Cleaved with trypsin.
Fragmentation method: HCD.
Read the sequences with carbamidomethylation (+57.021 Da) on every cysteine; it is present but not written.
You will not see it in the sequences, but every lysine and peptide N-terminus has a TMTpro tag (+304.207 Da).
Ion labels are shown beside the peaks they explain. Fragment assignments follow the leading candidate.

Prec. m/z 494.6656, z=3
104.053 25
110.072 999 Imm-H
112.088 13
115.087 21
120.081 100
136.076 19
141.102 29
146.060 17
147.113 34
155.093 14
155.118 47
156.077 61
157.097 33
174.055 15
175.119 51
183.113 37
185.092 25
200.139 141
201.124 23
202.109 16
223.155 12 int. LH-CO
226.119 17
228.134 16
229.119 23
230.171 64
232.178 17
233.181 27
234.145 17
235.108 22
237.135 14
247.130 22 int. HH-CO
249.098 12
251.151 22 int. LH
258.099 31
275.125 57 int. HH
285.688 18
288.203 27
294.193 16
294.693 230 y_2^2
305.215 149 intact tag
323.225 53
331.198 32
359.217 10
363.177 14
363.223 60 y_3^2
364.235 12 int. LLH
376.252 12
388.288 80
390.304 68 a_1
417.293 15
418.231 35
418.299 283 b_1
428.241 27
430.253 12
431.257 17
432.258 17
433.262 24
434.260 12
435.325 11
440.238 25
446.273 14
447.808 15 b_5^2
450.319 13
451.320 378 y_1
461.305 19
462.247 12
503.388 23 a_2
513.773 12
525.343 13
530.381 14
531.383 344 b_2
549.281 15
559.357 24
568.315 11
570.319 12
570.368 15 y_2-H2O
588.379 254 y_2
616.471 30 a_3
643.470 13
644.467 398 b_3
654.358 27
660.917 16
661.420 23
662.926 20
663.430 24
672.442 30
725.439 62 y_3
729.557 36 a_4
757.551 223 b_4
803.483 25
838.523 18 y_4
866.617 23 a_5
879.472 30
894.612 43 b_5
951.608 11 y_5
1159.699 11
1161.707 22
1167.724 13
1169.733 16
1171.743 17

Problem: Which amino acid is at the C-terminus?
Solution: Lysine, i.e. K.

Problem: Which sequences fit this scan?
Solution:
  LILLHHK	confident

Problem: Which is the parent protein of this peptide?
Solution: AT-rich interactive domain-containing protein 1A (ARID1A, O14497, Homo sapiens), residues 2014 to 2020.

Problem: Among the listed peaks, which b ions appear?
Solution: b1, b2, b3, b4 and b5.

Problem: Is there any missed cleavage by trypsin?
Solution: No site was missed.